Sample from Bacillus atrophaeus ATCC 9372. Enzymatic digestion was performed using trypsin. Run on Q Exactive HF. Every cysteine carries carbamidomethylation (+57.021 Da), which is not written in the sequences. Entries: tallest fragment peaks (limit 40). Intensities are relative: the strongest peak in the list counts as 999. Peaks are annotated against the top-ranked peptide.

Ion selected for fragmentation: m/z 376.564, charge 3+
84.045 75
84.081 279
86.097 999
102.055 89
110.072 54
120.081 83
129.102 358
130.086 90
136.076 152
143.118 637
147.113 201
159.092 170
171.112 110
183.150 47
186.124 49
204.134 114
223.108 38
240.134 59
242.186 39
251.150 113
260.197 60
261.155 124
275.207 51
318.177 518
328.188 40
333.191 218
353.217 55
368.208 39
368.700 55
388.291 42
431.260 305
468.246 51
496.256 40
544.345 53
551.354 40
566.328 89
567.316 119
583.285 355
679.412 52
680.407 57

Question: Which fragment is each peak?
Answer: {"imm. Q-NH3": 84.045, "imm. K-NH3": 84.081, "imm. L/I": 86.097, "b2-H2O(2+)": 120.081, "y1-H2O": 129.102, "y1-NH3": 130.086, "internal LG-CO": 143.118, "y1": 147.113, "internal LG": 171.112, "y2-H2O": 186.124, "y2": 204.134, "b2-NH3": 240.134, "internal KI": 242.186, "y3": 261.155, "y4": 318.177, "internal IDV": 328.188, "b3-NH3": 353.217, "y5": 431.260, "b4-NH3": 468.246, "y6": 544.345, "b5-H2O": 566.328, "b5-NH3": 567.316, "b6-H2O": 679.412}

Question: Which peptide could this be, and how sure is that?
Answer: QKIDVLLGGGK, probability 0.99

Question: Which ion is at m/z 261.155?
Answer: m/z 261.155 is assigned as y3, that is, the last 3 residues (GGK), charge 1+.

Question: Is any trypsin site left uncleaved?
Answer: The missed-cleavage count is 1, with no cut after K2.

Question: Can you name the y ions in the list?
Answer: y1, y2, y3, y4, y5 and y6.

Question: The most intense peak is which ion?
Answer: The ion observed at m/z 86.097 is imm. L/I. It represents the immonium ion of leucine or isoleucine.